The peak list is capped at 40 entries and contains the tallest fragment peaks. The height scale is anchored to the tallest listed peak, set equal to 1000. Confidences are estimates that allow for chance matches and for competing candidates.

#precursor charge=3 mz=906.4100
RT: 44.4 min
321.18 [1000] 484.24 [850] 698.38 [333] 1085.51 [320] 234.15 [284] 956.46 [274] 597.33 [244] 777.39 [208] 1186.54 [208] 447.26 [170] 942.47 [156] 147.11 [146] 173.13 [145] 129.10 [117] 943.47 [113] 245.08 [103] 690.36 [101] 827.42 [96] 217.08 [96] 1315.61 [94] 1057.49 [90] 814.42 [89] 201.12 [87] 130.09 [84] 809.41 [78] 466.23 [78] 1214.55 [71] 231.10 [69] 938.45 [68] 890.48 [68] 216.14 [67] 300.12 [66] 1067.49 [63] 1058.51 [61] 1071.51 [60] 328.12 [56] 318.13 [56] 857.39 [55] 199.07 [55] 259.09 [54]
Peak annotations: y1 +K 147.11, y2 +S 234.15, y3 +S 321.18, y4 +Y 484.24, y5 +L 597.33, y6 +T 698.38, y7 +E 827.42, y8 +E 956.46, y9 +E 1085.51, y10 +T 1186.54, b2 +KS 216.14, b11 1315.61, y1-H2O 129.10, y1-NH3 130.09, y4-H2O 466.23, y7-H2O 809.41, y8-H2O 938.45, y9-H2O 1067.49, internal SL-CO 173.13, internal TD-H2O 199.07, internal SL 201.12, internal TD 217.08, internal ET 231.10, internal Q[+0.9840]D 245.08, internal EE 259.09, internal TDT-H2O 300.12, internal TDT 318.13
Interpretation: KSLLSHEFQ[+0.9840]DETDTEEETLYSSK, probability 70% / KSLLSHEFQDETDTEEETLYSSK selected as M+1, probability 20%
Neutral mass: 2716.208 Da

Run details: Sampled organism(s): Homo sapiens. Protein cleavage by trypsin. Precursors were fragmented using HCD.